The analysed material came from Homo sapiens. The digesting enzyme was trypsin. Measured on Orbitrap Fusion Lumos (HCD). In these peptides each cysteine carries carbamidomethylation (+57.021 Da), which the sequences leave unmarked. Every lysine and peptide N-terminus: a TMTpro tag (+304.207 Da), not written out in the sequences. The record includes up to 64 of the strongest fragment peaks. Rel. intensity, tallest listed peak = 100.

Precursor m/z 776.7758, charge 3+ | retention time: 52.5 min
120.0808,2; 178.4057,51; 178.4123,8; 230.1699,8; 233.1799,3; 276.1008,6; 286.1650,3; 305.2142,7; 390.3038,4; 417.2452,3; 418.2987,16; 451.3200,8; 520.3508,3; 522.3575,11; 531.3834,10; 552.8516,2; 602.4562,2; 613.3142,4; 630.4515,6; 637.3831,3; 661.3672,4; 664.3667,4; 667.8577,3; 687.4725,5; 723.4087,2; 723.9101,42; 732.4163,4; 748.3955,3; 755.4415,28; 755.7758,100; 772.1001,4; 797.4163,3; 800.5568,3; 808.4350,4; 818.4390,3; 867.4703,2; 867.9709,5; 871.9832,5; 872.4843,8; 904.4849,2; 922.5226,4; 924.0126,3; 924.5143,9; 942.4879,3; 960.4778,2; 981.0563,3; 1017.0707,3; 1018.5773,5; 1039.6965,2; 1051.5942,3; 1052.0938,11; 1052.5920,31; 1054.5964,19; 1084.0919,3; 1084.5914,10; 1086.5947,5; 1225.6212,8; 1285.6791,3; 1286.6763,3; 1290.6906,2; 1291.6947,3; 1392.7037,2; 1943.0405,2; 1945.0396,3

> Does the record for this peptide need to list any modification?
Yes. Mods: oxidation on M6.

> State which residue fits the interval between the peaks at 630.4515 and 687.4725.
Measured gap 57.0210 versus residue mass 57.0215: a match to glycine (G).

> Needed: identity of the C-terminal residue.
Lysine, written K.

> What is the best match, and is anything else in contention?
LIVGLM[Oxidation]RPPAYCDAK, probability 99%

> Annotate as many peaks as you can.
451.3200 (y1) | 522.3575 (y2) | 637.3831 (y3) | 797.4163 (y4) | 960.4778 (y5) | 1225.6212 (y8) | 613.3142 (y8^2) | 418.2987 (b1) | 531.3834 (b2) | 630.4515 (b3) | 687.4725 (b4) | 800.5568 (b5) | 1039.6965 (b7-64) | 390.3038 (a1) | 602.4562 (a3) | 755.4415 (p-64^3) | 305.2142 (tag ion)